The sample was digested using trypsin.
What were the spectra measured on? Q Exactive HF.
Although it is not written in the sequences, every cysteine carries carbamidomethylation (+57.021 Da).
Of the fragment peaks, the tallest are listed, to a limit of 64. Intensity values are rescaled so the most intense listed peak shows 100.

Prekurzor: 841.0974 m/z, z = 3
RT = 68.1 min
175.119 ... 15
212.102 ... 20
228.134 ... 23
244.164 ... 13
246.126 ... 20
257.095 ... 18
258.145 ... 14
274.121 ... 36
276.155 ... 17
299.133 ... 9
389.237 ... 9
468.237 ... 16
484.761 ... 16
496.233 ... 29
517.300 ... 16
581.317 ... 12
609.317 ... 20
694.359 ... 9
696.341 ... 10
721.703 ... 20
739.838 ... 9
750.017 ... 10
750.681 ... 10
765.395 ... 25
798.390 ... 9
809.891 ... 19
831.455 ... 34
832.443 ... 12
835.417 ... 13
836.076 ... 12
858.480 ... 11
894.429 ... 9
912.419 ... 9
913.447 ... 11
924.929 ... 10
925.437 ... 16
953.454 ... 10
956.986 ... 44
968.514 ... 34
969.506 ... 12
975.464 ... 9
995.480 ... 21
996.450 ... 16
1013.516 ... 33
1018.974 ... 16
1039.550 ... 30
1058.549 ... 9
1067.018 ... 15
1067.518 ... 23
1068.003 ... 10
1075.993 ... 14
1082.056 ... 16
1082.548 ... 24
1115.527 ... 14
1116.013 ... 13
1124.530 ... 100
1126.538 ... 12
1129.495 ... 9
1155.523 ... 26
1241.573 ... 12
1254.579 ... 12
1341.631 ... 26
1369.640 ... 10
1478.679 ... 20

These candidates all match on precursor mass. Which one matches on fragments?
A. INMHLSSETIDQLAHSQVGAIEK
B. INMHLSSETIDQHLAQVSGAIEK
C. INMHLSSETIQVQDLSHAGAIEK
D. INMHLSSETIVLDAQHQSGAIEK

Best fit: A
Matched ions (b and y): 20 for A, 16 for B, 13 for C and 13 for D.

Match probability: 0.99
Assigned peaks: 276.155 -> y2, 389.237 -> y3, 517.300 -> y5, 831.455 -> y8, 968.514 -> y9, 484.761 -> y9++, 1039.550 -> y10, 956.986 -> y18++, 1013.516 -> y19++, 1082.056 -> y20++, 721.703 -> y20+++, 228.134 -> b2, 496.233 -> b4, 609.317 -> b5, 696.341 -> b6, 912.419 -> b8, 1126.538 -> b10, 1241.573 -> b11, 1369.640 -> b12, 953.454 -> b17++, 1067.018 -> b20++, 258.145 -> y2-H2O, 996.450 -> b9-NH3, 468.237 -> a4, 835.417 -> prec-NH3+++, 1067.518 -> b20++ iso1